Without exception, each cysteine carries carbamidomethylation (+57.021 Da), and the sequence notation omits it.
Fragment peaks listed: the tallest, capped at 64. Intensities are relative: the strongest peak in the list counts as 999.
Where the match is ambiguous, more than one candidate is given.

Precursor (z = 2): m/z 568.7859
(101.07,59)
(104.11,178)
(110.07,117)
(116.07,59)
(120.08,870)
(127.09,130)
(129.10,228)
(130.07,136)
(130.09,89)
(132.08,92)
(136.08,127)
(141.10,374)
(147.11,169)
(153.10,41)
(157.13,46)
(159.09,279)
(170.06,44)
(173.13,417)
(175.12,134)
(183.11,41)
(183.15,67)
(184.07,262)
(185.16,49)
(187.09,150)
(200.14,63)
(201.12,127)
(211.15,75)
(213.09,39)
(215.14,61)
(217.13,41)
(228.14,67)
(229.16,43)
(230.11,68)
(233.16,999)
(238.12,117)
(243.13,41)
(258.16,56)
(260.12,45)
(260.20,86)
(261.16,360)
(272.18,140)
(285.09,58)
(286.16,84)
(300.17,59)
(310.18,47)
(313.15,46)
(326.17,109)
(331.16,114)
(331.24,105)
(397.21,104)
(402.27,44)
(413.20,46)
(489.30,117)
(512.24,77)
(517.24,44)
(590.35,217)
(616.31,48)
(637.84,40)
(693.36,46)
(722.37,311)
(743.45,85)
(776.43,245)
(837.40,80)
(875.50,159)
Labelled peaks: 129.10 (y_1-H2O+), 130.09 (y_1-NH3+), 136.08 (imm Y), 147.11 (y_1+), 159.09 (imm W), 272.18 (a_2+), 300.17 (b_2+), 310.18 (y_2+), 397.21 (y_3+), 512.24 (y_4+), 722.37 (y_6+), 837.40 (y_7+)
Leading candidate: LWDPLDSYK
Confidence: confident, 99%
Mods: none; Precursor mass error: +2.0 ppm; Share of listed intensity explained: 19%; Backbone bonds with an ion: 6 of 8; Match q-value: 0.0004; Source protein: Nuclear distribution protein nudF-2 (nmp-1, Q7RY30); Measured neutral mass: 1135.557 Da; Stretches of unproven order: L1-W2, P4-L5

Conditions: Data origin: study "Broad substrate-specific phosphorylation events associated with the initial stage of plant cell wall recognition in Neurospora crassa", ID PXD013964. The material is from Neurospora crassa. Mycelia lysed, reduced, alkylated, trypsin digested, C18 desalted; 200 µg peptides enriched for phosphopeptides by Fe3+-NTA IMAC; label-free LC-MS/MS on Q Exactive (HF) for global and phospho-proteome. The sample: strain: FGSC 2489; genotype: wild type; medium: Vogel's salts, pre-grown on 2% sucrose; treatment: cellobiose; dose: 0.5%; time: 2 minute. Protein digestion was performed with trypsin.